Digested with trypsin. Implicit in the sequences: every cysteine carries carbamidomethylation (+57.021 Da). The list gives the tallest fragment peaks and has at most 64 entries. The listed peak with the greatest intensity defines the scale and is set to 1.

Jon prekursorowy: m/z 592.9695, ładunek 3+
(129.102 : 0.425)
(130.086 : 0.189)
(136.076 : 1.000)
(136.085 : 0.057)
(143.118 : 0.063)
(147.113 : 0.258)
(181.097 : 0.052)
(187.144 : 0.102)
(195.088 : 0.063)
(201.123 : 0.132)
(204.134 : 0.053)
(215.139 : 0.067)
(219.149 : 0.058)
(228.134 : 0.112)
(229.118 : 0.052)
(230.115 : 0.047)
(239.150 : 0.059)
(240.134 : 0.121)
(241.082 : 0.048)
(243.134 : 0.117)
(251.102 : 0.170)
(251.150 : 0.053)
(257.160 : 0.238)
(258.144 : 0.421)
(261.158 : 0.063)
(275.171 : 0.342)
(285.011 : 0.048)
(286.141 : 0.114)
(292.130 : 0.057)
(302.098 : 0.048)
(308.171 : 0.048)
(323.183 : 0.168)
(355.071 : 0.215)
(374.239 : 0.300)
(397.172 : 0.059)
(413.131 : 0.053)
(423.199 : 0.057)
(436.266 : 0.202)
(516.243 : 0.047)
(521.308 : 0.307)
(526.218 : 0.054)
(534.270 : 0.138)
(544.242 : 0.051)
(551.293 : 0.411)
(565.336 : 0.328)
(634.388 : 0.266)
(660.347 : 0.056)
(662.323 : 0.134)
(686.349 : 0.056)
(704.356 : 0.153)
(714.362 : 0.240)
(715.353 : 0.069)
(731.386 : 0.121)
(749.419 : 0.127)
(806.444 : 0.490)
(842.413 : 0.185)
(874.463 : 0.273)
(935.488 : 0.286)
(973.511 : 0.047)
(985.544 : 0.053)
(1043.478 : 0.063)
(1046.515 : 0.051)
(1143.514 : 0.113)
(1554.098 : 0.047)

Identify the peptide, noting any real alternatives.
  KGHLDYQEGDLFVQK [99%]

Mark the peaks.
- y1 +K, 147.113
- y2 +Q, 275.171
- y3 +V, 374.239
- y4 +F, 521.308
- y4^2, 261.158
- y5 +L, 634.388
- y6 +D, 749.419
- y7 +G, 806.444
- y8 +E, 935.488
- b3 +KGH, 323.183
- b4 +L, 436.266
- b5 +D, 551.293
- b6 +Y, 714.362
- b7 +Q, 842.413
- b10 +EGD, 1143.514
- y1-H2O, 129.102
- y1-NH3, 130.086
- y2-H2O, 257.160
- y2-NH3, 258.144
- y9-NH3, 1046.515
- y11-H2O^2, 662.323
- b5-NH3, 534.270
- int GH, 195.088
- int LD-CO, 201.123
- int VQ, 228.134
- int LD, 229.118
- int HL, 251.150
- int GDL, 286.141
- int YQ, 292.130
- int EGD, 302.098
- int GHL, 308.171
- int GHLD, 423.199
- immonium Y, 136.076

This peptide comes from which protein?
Glutathione hydrolase proenzyme (B0X56_08960, A0ABD6QUN9, Helicobacter pylori), residues 200 to 214; number of other genes with the same peptide: 16.

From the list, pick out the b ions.
b3, b4, b5, b6, b7 and b10.

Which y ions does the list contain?
y1, y2, y3, y4, y5, y6, y7 and y8.

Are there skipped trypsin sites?
It contains 1, located after K1.